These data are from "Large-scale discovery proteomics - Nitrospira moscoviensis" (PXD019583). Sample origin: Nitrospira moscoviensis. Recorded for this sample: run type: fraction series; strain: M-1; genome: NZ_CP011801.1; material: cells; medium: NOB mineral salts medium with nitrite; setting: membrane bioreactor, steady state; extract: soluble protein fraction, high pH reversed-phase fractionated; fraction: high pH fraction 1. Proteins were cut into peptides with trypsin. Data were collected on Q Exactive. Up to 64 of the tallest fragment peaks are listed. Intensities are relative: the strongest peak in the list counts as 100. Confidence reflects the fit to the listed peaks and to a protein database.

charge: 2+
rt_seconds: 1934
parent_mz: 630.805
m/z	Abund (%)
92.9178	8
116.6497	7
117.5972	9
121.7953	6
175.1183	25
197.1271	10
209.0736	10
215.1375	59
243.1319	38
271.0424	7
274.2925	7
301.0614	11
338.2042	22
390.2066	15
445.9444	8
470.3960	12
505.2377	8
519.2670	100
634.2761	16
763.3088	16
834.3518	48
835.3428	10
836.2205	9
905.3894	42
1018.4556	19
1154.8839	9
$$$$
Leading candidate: ELLAAEEDTNR
Chance of being right: 0.99
Also possible: none found
Modified residues: none | Molecular formula: C51H85N15O22 | Theoretical neutral mass: 1259.5994 Da | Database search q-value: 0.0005 | Organism: Nitrospira moscoviensis | Neutral mass: 1259.595 Da | Order not fixed by the main ion series: E1-L2, T9-N10
Fragment assignments:
ion	m/z
y1	175.1183
a2	215.1375
b2	243.1319
b3-H2O	338.2042
y3	390.2066
y4	505.2377
y5	634.2761
y6	763.3088
y7	834.3518
y8	905.3894